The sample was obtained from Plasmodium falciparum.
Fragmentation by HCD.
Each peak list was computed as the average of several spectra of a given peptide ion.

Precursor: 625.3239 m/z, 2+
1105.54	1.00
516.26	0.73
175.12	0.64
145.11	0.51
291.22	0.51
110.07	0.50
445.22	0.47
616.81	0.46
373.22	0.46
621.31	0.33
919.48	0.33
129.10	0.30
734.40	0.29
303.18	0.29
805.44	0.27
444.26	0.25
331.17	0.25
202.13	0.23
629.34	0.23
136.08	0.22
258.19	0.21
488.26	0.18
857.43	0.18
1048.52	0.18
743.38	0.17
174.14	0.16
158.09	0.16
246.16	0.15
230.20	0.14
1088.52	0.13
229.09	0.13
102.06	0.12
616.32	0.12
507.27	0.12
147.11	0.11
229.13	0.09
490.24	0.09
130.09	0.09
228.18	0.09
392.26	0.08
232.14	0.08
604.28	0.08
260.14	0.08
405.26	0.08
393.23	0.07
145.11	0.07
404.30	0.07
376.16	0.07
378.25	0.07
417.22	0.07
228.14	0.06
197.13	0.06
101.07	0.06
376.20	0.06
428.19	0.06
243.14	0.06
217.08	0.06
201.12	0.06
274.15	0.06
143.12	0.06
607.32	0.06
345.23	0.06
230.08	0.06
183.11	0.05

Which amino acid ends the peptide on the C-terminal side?
R (arginine).

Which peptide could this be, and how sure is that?
(itraq4)-GENAINNFAR, high

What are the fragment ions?
102.06 imm(E), 145.11 whole tag, 158.09 y1-NH3, 174.14 a1, 175.12 y1, 202.13 b1, 228.14 internal-IN, 229.09 internal-NN, 229.13 y2-NH3, 246.16 y2, 303.18 a2, 331.17 b2, 376.16 internal-NNF, 376.20 y3-NH3, 393.23 y3, 417.22 a3, 428.19 b3-NH3, 445.22 b3, 488.26 a4, 490.24 y4-NH3, 507.27 y4, 516.26 b4, 604.28 y5-NH3, 616.32 precursor-H2O(2+), 616.81 precursor-NH3(2+), 621.31 y5, 629.34 b5, 734.40 y6, 743.38 b6, 805.44 y7, 857.43 b7, 919.48 y8, 1048.52 y9

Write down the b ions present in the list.
b1, b2, b3, b4, b5, b6 and b7.

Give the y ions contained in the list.
y1, y2, y3, y4, y5, y6, y7, y8 and y9.

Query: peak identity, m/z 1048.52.
m/z 1048.52 = y9; the last 9 residues (ENAINNFAR), charge 1+.